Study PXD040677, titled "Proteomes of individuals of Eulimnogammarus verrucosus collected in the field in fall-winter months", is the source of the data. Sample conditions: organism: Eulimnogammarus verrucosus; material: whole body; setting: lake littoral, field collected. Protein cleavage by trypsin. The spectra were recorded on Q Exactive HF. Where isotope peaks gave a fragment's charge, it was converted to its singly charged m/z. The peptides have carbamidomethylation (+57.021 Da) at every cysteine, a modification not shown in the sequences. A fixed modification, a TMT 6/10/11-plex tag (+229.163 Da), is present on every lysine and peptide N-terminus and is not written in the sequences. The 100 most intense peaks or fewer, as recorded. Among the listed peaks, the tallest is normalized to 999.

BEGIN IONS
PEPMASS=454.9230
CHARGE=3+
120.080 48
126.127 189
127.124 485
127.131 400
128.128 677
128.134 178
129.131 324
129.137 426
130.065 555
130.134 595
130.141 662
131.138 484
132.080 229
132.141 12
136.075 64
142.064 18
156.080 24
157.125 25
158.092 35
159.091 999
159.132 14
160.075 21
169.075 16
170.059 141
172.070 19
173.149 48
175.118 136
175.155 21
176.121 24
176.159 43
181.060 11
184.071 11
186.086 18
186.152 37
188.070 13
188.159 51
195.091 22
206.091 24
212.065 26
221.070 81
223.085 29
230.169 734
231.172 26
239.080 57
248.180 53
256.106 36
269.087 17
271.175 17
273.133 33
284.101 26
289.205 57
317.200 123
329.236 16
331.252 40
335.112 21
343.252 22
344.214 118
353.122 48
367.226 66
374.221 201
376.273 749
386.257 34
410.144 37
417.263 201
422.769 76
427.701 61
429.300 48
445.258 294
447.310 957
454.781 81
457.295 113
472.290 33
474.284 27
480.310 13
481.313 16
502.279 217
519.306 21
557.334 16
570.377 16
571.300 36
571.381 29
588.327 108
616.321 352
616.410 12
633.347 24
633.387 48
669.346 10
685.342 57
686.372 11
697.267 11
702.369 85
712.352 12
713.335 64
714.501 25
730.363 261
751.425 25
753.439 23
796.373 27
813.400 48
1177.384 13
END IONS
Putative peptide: SGAGNNWAK
Probability correct: 99%
Modified residues: only the fixed ones
Chemical formula: C54[13C]8H97N15[15N]2O17
Calculated mass: 1361.7457 Da
Precursor error: +1.0 ppm
Measured neutral mass: 1361.747 Da
Matched peaks: 126.127: reporter ion, 127.124: reporter ion, 127.131: reporter ion, 128.128: reporter ion, 128.134: reporter ion, 129.131: reporter ion, 129.137: reporter ion, 130.134: reporter ion, 130.141: reporter ion, 131.138: reporter ion, 132.141: reporter ion 13C, 159.091: imm. W, 172.070: int(GN), 186.086: int(GAG), 230.169: cleaved tag, 231.172: cleaved tag 13C, 289.205: a1, 317.200: b1, 374.221: b2, 376.273: y1, 417.263: a3, 429.300: y2-H2O, 445.258: b3, 447.310: y2, 474.284: a4, 502.279: b4, 588.327: a5, 616.321: b5, 633.387: y3, 702.369: a6, 712.352: b6-H2O, 713.335: b6-NH3, 730.363: b6